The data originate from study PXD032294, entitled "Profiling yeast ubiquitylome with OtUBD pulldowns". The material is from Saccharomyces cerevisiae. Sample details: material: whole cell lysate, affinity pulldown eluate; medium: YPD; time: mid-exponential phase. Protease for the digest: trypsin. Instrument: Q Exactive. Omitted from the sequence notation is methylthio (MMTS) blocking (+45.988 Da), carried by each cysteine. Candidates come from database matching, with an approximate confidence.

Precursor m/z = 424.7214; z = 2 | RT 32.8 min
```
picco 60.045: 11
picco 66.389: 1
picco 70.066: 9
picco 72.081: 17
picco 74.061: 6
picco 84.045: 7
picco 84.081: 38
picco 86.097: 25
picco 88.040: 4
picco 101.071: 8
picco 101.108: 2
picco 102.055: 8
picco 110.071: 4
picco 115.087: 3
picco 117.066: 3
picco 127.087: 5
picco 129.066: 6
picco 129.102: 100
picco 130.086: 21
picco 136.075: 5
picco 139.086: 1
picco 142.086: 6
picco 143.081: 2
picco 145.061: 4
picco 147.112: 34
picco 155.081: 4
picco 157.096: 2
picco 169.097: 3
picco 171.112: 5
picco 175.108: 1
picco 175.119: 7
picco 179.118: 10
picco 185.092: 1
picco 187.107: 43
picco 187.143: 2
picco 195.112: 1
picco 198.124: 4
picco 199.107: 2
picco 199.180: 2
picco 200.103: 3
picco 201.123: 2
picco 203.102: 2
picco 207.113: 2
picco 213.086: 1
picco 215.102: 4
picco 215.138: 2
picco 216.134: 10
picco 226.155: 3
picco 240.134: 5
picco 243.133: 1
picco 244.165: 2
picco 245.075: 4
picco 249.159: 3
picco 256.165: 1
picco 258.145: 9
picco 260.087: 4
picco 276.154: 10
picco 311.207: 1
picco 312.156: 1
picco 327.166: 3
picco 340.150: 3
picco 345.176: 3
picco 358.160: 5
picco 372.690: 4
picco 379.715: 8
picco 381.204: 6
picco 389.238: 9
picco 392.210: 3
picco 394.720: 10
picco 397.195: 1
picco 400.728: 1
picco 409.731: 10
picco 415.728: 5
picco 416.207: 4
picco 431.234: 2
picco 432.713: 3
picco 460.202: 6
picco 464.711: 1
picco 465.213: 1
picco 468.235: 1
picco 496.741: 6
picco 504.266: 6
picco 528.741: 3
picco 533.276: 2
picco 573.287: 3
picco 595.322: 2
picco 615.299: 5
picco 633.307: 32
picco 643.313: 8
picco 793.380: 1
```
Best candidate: SKEDLEK [uncertain, 60%]; alternatively SKEDELK [outside chance, 15%]
Two adjacent residues could be the other way round.
Precursor neutral mass: 847.428 Da
Explained peaks for the leading candidate: 147.112 -> y1; 276.154 -> y2; 389.238 -> y3; 504.266 -> y4; 633.307 -> y5; 381.204 -> y6++; 216.134 -> b2; 345.176 -> b3; 460.202 -> b4; 573.287 -> b5; 129.102 -> y1-H2O; 130.086 -> y1-NH3; 258.145 -> y2-H2O; 615.299 -> y5-H2O; 372.690 -> y6-NH3++; 198.124 -> b2-H2O; 199.107 -> b2-NH3; 327.166 -> b3-H2O; 60.045 -> a1; 416.207 -> p-NH3++; 340.150 -> internal EDL-H2O; 358.160 -> internal EDL; 84.045 -> immonium E-H2O; 84.081 -> immonium K-NH3; 86.097 -> immonium L/I; 88.040 -> immonium D; 101.108 -> immonium K; 102.055 -> immonium E